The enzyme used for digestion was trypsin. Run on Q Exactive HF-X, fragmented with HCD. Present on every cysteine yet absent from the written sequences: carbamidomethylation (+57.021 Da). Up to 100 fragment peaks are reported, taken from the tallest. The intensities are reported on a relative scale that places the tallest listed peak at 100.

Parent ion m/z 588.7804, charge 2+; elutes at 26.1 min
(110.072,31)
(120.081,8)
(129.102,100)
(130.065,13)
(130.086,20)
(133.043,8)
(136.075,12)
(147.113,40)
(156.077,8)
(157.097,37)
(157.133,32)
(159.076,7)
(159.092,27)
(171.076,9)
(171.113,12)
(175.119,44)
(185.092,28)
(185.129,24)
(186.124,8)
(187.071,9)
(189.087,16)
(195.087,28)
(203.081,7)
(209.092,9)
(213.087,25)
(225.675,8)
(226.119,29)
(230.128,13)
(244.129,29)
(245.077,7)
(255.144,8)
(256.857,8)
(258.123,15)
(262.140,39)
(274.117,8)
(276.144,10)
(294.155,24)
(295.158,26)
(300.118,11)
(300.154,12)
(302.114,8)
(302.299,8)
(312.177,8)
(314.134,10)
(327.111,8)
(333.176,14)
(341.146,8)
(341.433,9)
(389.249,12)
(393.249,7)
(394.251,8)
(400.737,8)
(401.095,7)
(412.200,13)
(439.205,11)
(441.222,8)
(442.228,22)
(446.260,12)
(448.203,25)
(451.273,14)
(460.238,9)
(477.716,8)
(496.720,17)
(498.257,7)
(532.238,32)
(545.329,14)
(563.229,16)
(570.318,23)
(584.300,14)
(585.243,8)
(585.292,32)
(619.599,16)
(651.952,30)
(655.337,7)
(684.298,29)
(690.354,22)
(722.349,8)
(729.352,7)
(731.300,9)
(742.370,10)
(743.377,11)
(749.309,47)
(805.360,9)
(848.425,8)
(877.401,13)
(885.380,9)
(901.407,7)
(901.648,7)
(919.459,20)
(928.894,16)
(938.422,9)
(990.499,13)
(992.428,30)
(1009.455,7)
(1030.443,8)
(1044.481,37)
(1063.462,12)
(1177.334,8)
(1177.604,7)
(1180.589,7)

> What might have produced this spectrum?
LADKWDGEDK
Confidence: 0.99

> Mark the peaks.
129.102 = y_1-H2O; 130.086 = y_1-NH3; 147.113 = y_1; 157.133 = a_2; 159.092 = immonium W; 185.129 = b_2; 244.129 = y_2-H2O; 262.140 = y_2; 300.154 = b_3; 439.205 = y_7++; 448.203 = y_4; 496.720 = y_8++; 532.238 = y_9++; 563.229 = y_5; 729.352 = b_6; 731.300 = y_6-H2O; 749.309 = y_6; 877.401 = y_7; 992.428 = y_8; 1030.443 = b_9; 1063.462 = y_9
Probably co-isolated: SPDTPSCGGKPTCADTHSWHR (4+, m/z 589.26): 175.119 = y_1; 185.092 = b_2; 300.118 = b_3; 312.177 = y_2; 498.257 = y_3; 722.349 = y_5; 938.422 = y_7; 1009.455 = y_8